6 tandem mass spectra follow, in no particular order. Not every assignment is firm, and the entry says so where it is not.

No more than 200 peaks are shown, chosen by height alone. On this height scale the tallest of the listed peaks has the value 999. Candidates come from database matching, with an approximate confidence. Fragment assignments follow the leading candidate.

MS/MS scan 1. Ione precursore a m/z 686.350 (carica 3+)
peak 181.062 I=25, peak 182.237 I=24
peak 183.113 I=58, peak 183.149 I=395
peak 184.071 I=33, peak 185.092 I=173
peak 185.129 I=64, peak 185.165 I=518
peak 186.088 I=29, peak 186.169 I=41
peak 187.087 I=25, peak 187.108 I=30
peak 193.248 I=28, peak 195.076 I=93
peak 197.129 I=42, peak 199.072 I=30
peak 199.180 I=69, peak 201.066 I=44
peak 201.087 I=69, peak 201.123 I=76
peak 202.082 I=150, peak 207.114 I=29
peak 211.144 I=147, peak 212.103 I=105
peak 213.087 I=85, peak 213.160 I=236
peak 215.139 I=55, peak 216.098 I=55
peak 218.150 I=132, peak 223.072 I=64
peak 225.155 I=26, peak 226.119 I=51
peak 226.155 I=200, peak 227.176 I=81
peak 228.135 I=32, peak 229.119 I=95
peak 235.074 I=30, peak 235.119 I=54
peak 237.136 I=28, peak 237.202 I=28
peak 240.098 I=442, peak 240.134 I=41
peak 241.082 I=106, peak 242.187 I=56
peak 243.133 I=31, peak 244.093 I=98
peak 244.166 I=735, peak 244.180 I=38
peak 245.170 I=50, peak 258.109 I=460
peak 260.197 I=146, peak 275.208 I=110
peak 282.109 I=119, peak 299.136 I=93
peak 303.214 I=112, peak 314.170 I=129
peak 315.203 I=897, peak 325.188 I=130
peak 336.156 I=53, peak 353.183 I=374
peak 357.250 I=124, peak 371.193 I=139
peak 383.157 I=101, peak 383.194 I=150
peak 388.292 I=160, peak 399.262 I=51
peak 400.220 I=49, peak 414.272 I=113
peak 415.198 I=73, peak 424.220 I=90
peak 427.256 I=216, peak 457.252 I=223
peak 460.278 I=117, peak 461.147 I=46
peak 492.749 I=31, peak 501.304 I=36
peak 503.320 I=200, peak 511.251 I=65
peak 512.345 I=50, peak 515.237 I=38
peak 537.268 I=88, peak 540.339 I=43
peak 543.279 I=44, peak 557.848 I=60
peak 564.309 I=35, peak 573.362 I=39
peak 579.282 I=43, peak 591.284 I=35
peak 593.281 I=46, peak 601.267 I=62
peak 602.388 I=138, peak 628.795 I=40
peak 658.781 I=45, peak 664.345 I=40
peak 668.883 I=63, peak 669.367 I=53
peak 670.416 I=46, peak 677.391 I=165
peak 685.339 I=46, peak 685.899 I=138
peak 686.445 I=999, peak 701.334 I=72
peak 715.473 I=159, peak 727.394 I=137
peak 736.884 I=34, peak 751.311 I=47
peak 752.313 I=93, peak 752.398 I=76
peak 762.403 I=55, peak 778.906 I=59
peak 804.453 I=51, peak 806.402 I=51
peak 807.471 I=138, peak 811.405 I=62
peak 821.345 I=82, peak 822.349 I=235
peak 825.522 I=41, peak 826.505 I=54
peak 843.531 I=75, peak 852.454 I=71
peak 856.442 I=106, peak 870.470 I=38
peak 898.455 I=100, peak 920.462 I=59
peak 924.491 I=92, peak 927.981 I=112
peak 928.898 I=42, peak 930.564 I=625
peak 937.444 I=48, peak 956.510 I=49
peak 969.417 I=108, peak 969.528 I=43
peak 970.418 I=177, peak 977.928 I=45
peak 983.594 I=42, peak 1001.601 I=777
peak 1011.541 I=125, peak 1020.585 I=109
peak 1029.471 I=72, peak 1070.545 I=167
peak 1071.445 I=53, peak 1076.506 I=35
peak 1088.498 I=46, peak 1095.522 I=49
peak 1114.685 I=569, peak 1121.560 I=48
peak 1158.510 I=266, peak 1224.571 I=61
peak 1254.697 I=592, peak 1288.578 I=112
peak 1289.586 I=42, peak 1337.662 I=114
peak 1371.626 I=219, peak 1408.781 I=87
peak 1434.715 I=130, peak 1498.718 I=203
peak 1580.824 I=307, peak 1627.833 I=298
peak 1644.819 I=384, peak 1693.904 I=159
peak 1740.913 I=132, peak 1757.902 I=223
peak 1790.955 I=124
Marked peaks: y2 +PK = 244.166, y3 +L = 357.250, y6 +LAE = 670.416, y7 +H = 807.471, y9 +NV = 1020.585, y11 +PH = 1254.697, y13 2+ +AM(ox) = 736.884, y15 +GD = 1644.819, y16 +L = 1757.902, y17 2+ +P = 927.981, b2 +NS = 202.082, b3 +P = 299.136, y2-H2O = 226.155, y15-CH4SO = 1580.824, y16-CH4SO = 1693.904, y17-CH4SO = 1790.955, b2-H2O = 184.071, b3-NH3 = 282.109, y2 isotope = 245.170
Best candidate: NSPLGDAM(ox)PHNVHLAELPK at M+1
Confidence: 75%

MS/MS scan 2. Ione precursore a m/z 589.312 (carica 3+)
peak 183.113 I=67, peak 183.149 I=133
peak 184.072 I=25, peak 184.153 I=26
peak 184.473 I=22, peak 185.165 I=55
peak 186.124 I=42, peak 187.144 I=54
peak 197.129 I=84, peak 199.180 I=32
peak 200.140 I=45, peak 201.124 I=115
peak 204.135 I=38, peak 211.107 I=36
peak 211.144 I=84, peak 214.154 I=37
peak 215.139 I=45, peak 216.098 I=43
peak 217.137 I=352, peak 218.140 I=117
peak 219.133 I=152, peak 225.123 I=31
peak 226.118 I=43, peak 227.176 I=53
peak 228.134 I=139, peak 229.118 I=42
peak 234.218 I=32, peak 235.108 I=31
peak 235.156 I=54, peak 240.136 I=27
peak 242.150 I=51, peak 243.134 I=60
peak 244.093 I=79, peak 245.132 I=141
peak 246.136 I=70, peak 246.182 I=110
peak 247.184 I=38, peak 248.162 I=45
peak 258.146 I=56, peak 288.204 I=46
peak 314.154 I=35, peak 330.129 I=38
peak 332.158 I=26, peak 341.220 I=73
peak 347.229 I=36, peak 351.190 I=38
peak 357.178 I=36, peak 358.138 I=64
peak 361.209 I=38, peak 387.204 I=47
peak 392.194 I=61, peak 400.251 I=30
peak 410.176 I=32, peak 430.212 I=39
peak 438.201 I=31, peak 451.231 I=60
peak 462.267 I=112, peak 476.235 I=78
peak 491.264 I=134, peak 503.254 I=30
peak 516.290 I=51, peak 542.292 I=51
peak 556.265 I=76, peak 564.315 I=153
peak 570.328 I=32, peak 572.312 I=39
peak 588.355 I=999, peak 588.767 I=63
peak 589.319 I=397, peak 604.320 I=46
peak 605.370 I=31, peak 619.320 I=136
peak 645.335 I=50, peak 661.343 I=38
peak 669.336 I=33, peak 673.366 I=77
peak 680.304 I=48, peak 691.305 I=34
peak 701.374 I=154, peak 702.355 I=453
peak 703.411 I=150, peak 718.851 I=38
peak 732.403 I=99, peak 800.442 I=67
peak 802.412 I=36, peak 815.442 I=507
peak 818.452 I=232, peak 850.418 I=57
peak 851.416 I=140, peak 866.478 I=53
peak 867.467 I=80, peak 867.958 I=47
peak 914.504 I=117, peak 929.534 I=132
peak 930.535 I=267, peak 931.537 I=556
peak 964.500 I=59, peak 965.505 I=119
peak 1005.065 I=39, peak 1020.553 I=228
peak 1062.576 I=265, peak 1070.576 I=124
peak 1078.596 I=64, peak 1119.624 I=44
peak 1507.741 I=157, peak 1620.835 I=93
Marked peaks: y2 +IR = 288.204, y4 +NN = 516.290, y5 +E = 645.335, y6 +G = 702.355, y7 +L = 815.442, y8 +V = 914.504, b6 = 680.304, b8 +AV = 850.418, b10 +VL = 1062.576, b8 isotope = 851.416
Best candidate: YSNPAFAVVLGENNIR at M+2
Confidence: 85%
Formula: C79H122N22O24
From protein: Ergosteryl-beta-glucosidase (EGH1, P40566)

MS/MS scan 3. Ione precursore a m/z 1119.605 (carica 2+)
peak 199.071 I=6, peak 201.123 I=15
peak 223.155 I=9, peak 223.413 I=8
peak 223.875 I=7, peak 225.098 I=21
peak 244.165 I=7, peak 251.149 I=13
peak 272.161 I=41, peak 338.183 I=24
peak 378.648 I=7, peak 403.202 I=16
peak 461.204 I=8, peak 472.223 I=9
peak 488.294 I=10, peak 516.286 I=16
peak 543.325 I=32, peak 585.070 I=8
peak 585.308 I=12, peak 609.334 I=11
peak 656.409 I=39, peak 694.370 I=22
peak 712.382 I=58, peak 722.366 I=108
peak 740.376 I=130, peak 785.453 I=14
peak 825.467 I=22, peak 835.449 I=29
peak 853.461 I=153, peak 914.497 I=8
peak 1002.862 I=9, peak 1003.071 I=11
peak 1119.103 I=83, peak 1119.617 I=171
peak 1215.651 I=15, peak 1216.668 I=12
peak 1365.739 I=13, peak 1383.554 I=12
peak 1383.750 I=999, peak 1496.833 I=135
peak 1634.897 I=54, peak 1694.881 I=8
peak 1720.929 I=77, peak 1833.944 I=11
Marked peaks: y5 = 543.325, y6 +L = 656.409, y7 +E = 785.453, y8 +E = 914.497, y11 +SLT = 1215.651, y13 +PA = 1383.750, y14 +I = 1496.833, y16 +SH = 1720.929, b2 +SI = 201.123, b3 +A = 272.161, b4 +M = 403.202, b5 +L = 516.286, b7 +SH = 740.376, b8 +I = 853.461, y13-H2O = 1365.739, b6-H2O = 585.308, b7-H2O = 722.366, b8-H2O = 835.449, a3 = 244.165, a5 = 488.294, a7 = 712.382, a8 = 825.467, internal-HI-CO = 223.155, internal-SH = 225.098, internal-HI = 251.149, internal-LSH = 338.183
Best candidate: SIAMLSHIPASLTEELPLASR at M+2
Confidence: 99%
Formula: C98H166N26O31S
From protein: Intermembrane lipid transfer protein VPS13 (VPS13, Q07878)

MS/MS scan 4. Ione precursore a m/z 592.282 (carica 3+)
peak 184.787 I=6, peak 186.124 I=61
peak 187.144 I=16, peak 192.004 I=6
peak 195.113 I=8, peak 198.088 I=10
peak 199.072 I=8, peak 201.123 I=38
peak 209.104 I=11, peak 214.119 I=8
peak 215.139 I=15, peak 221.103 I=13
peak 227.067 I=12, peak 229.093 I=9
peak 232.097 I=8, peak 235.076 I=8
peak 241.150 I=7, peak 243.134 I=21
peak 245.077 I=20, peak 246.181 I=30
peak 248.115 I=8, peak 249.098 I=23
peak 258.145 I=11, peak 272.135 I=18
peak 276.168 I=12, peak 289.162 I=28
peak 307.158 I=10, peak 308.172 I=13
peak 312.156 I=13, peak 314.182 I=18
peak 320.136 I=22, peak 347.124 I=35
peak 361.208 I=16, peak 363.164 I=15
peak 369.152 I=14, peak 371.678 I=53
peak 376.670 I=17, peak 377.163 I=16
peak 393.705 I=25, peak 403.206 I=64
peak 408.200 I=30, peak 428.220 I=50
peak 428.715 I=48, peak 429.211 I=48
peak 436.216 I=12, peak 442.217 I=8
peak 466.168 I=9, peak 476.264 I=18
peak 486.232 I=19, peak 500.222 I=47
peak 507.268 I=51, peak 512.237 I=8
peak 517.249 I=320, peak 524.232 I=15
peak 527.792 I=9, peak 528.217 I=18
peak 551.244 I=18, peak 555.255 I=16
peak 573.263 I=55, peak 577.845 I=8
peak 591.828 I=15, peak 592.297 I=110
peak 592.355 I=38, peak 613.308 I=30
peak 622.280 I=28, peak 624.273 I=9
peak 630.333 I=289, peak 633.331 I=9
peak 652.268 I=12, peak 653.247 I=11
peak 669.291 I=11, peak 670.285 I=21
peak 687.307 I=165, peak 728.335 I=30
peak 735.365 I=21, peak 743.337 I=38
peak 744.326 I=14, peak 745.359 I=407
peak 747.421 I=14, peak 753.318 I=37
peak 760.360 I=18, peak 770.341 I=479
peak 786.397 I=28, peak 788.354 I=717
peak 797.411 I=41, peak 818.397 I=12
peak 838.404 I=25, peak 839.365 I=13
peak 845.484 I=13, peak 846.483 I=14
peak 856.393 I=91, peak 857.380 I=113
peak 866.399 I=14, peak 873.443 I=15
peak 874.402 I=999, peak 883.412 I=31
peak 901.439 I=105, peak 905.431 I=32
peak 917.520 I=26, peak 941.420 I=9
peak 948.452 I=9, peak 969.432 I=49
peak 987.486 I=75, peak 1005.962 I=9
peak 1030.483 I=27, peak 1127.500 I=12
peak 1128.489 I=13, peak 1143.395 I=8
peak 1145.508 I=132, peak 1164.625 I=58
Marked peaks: y2 +NR = 289.162, y3 +N = 403.206, y4 +N = 517.249, y5 +I = 630.333, y6 +D = 745.359, y7 +E = 874.402, y8 +I = 987.486, b2 +KG = 186.124, b3 +Q = 314.182, b4 +N(deam) = 429.211, b5 +G = 486.232, b6 +S = 573.263, b7 +N = 687.307, b8 +T = 788.354, b9 +I = 901.439, b10 +E = 1030.483, b11 +D = 1145.508, y2-NH3 = 272.135, y4-NH3 = 500.222, y5-NH3 = 613.308, y5-NH3 2+ = 307.158, y6-NH3 = 728.335, y7-H2O = 856.393, y7-NH3 = 857.380, b6-H2O = 555.255, b7-H2O = 669.291, b7-NH3 = 670.285, b8-H2O = 770.341, b9-H2O 2+ = 442.217, b11-H2O = 1127.500, b11-NH3 = 1128.489, a8 = 760.360, a9 = 873.443, internal-TI-CO = 187.144, internal-TI = 215.139, internal-ED-H2O = 227.067, internal-NN = 229.093, internal-IE = 243.134, internal-ED = 245.077
Best candidate: KGQN(deam)GSNTIEDINNNR
Confidence: 98%
Formula: C69H115N25O30
From protein: Tyrosine-protein phosphatase CDC14 (CDC14, Q00684)

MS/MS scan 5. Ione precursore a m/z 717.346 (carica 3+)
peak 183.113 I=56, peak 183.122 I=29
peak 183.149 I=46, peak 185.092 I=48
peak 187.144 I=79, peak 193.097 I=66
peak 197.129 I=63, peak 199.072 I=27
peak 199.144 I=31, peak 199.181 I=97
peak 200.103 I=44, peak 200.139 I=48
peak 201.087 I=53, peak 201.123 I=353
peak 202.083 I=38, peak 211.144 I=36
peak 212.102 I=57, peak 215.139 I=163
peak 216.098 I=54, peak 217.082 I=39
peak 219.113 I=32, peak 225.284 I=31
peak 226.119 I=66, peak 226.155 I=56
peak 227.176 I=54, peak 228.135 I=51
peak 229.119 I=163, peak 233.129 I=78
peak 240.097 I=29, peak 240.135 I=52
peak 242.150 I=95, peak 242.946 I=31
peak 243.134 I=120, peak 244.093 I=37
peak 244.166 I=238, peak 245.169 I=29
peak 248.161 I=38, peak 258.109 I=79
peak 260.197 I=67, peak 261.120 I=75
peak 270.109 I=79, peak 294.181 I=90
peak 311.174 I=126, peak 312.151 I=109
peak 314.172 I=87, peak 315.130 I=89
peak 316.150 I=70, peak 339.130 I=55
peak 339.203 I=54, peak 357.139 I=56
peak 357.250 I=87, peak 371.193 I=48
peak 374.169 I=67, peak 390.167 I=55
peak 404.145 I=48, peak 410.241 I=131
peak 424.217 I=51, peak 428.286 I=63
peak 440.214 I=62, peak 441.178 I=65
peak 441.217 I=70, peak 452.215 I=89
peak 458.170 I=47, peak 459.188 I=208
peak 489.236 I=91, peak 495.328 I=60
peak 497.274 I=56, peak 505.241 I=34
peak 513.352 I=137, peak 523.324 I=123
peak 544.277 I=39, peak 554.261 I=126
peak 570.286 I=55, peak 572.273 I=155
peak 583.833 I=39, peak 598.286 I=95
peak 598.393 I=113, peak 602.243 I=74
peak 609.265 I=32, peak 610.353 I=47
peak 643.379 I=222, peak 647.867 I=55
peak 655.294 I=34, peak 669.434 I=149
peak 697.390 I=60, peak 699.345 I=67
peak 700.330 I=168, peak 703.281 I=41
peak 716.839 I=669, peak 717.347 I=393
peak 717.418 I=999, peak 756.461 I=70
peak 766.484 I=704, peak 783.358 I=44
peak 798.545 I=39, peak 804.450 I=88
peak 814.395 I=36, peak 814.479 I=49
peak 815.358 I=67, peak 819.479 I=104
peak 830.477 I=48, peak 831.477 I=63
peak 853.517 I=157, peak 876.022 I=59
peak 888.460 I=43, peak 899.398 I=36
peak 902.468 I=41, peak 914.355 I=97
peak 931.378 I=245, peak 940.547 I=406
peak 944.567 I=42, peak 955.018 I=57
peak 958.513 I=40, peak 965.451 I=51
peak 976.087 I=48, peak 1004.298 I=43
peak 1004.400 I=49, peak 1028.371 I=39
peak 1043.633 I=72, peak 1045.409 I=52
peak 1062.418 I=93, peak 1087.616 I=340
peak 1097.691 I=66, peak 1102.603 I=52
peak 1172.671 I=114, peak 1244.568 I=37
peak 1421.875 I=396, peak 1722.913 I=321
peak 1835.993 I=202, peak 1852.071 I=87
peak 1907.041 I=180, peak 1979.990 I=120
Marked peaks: y2 +PK = 244.166, y3 +L = 357.250, y4 +A = 428.286, y6 +GL = 598.393, y7 +A = 669.434, y8 +P = 766.484, y9 +S = 853.517, y10 +S = 940.547, y11 +F = 1087.616, b2 +VE = 229.119, b3 +S = 316.150, b6 +NGD = 602.243, b9 +TNN = 931.378, b10 +M = 1062.418, y2-H2O = 226.155, b9-NH3 = 914.355, a2 = 201.123, internal-PAG = 226.119, internal-AGL = 242.150, internal-PAGL = 339.203, internal-PAGLA = 410.241, internal-PAGLAL = 523.324, y2 isotope = 245.169
Best candidate: VESNGDTNNMFSSPAGLALPK at M+1
Confidence: 99%
Formula: C91H145N25O33S
From protein: Transcription initiation factor TFIID subunit 4 (TAF4, P50105)

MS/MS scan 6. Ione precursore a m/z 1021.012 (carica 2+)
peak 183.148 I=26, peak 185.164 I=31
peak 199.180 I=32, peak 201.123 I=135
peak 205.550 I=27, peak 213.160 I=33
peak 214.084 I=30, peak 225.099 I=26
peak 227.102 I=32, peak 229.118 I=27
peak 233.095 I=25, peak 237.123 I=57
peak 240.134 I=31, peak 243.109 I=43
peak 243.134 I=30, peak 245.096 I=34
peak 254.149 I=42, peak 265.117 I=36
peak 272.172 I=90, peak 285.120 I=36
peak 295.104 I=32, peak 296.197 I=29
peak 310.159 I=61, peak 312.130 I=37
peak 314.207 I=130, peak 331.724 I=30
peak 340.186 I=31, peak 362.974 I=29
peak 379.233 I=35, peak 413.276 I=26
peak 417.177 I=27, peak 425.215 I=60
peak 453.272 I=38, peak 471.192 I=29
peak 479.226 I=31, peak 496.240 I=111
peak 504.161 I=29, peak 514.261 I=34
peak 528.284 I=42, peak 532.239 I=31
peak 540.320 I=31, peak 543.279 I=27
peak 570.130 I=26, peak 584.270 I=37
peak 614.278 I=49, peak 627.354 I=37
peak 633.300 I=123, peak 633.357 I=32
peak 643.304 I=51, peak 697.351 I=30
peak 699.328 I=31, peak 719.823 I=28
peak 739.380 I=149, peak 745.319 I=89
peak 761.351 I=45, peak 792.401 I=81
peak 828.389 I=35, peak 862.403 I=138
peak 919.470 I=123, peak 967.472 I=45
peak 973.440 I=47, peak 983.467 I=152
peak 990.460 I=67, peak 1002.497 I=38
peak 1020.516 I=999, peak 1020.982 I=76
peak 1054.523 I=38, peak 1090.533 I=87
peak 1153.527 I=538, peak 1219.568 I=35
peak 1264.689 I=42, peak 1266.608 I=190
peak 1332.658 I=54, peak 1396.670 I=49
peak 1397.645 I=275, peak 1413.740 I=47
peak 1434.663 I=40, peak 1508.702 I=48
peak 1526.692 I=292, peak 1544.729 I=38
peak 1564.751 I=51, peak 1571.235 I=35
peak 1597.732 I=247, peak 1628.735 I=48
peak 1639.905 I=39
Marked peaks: y6 = 739.380, y8 +PM(ox) = 983.467, y12 = 1396.670, y14 +TM = 1628.735, b2 +SI = 201.123, b3 +L = 314.207, b4 +V = 413.276, y8-CH4SO = 919.470, y10-CH4SO = 1090.533, y11-CH4SO = 1219.568, y12-CH4SO = 1332.658, y14-CH4SO = 1564.751, b3-H2O = 296.197, b6-H2O = 627.354
Best candidate: SILVTMLEGNPM(ox)PELLMH
Confidence: 75%

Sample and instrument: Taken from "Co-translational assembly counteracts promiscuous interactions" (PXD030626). Sample: Saccharomyces cerevisiae. Digestion protease: trypsin. The instrument was Orbitrap Fusion Lumos. These are deconvoluted peaks, so an ion of higher charge, the precursor included, can appear at its 1+ m/z.